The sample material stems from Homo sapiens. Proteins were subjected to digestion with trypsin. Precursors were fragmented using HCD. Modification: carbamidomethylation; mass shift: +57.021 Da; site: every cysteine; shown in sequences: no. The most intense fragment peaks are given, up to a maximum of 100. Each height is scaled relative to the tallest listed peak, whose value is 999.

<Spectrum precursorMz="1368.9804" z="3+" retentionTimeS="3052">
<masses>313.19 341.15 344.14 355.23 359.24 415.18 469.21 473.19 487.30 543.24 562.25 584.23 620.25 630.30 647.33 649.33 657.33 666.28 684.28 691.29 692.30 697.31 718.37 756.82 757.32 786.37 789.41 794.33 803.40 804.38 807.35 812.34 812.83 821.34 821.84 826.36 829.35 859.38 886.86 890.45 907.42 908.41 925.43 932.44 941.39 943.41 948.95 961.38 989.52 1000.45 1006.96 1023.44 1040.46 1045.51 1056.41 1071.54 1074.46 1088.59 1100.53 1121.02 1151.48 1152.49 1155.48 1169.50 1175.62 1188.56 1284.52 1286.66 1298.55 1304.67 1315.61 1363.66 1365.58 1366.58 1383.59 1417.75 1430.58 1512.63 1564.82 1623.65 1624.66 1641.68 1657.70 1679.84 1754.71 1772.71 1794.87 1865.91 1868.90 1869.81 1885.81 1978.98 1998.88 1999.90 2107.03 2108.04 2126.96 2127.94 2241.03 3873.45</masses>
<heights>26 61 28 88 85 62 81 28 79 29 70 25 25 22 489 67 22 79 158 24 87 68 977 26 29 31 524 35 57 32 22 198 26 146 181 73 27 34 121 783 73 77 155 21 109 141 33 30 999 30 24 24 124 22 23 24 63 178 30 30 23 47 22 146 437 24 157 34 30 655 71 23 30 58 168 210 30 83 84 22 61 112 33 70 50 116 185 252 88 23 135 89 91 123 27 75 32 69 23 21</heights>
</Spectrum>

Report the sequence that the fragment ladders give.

The neutral mass calculated from the precursor m/z 1368.9804 and charge 3+ is 4103.919 Da.

The y series is read from the C-terminus and starts from water plus a proton (19.018):
y 359.24: +340.22 = an unassigned stretch
y 487.30: +128.06 = Q
y 647.33: +160.03 = C(+57.02)
y 718.37: +71.04 = A
y 789.41: +71.04 = A
y 890.45: +101.04 = T
y 989.52: +99.07 = V
y 1088.59: +99.07 = V
y 1175.62: +87.03 = S
y 1304.67: +129.05 = E
y 1417.75: +113.08 = L/I
y 1564.82: +147.07 = F
y 1679.84: +115.02 = D
y 1794.87: +115.03 = D
y 1865.91: +71.04 = A
y 1978.98: +113.07 = L/I
Step from the last y ion to MH+: 2125.95 = an unassigned stretch

The b series is read from the N-terminus and starts from a proton (1.007):
b 344.14: +343.13 = an unassigned stretch
b 684.28: +340.14 = an unassigned stretch
b 812.34: +128.06 = Q
b 925.43: +113.09 = L/I
b 1040.46: +115.03 = D
b 1169.50: +129.04 = E
b 1284.52: +115.02 = D
b 1383.59: +99.07 = V
b 1512.63: +129.04 = E
b 1641.68: +129.05 = E
b 1772.71: +131.03 = M
b 1885.81: +113.10 = L/I
b 1998.88: +113.07 = L/I

Joining the ladders at b 1998.88 and y 1978.98: 128.07 = Q

That gives [343.13][340.14]QLDEDVEEMLLQLADDFLESVVTAACQ[340.22]; these steps do not settle the rest. L stands for leucine or isoleucine, which have the same mass.

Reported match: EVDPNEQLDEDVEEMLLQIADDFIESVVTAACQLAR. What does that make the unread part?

343.13: EVD, 343.138 by calculation
340.14: PNE, 340.138 by calculation
340.22: LAR, 340.222 by calculation
Its calculated mass is 4103.919 Da, and the precursor gives 4103.919.

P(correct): 0.99
Fragment ions: 359.24 is y3; 487.30 is y4; 647.33 is y5; 718.37 is y6; 789.41 is y7; 890.45 is y8; 989.52 is y9; 1088.59 is y10; 1175.62 is y11; 1304.67 is y12; 1417.75 is y13; 1564.82 is y14; 1679.84 is y15; 1794.87 is y16; 1865.91 is y17; 1978.98 is y18; 344.14 is b3; 684.28 is b6; 812.34 is b7; 925.43 is b8; 1040.46 is b9; 1169.50 is b10; 1284.52 is b11; 1383.59 is b12; 1512.63 is b13; 1641.68 is b14; 1772.71 is b15; 1885.81 is b16; 1998.88 is b17; 2126.96 is b18; 630.30 is y5-NH3; 1286.66 is y12-H2O; 1045.51 is y19-NH3++; 666.28 is b6-H2O; 794.33 is b7-H2O; 907.42 is b8-H2O; 908.41 is b8-NH3; 1151.48 is b10-H2O; 1365.58 is b12-H2O; 1623.65 is b14-H2O; 1624.66 is b14-NH3; 1754.71 is b15-H2O; 313.19 is internal-QIA; 341.15 is internal-PNE; 355.23 is internal-LLQ; 415.18 is internal-IADD; 469.21 is internal-PNEQ; 473.19 is internal-LDED; 697.31 is internal-PNEQLD; 1999.90 is b17 13C